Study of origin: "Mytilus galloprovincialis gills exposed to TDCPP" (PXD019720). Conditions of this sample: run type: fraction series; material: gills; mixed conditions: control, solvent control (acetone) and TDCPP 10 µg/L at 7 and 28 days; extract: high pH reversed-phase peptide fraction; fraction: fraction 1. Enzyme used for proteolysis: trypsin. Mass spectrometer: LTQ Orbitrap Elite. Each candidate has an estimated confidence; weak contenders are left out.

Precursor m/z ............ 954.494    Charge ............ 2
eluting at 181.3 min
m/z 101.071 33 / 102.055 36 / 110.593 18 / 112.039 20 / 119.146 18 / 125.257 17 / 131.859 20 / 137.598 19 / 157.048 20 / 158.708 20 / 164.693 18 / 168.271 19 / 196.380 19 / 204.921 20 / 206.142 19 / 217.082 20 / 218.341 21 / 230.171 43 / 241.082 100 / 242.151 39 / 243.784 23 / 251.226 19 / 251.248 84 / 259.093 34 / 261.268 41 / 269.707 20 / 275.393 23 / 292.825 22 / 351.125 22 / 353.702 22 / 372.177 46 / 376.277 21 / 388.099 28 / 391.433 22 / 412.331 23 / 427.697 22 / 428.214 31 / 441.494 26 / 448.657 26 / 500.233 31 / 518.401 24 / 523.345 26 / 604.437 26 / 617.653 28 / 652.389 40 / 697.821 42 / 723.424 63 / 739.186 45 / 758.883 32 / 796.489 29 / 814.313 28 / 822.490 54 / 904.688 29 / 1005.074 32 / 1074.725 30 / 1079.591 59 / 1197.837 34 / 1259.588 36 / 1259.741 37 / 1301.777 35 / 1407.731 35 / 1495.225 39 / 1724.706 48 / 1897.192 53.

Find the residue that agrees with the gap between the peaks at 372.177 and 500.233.
The gap equals 128.056 and corresponds to glutamine (Q), which has a residue mass of 128.059.

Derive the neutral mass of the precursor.
From (m/z − 1.00728) × 2 we get 1906.973 Da.

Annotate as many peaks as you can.
mz,ion
241.082,b2-H2O
723.424,y4
1079.591,y7
822.490,y5
372.177,b3
230.171,cleaved tag
652.389,y3
102.055,a1
259.093,b2
101.071,imm Q
500.233,b4
428.214,internal EQVA
523.345,y2
376.277,y1

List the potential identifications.
1. [+42.0106]-SELQLSEEQVAEFK[+229.1629], 0.99

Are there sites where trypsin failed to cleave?
None present.

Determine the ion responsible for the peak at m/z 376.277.
m/z 376.277 corresponds to y1, i.e. the last residue (K), charge 1+.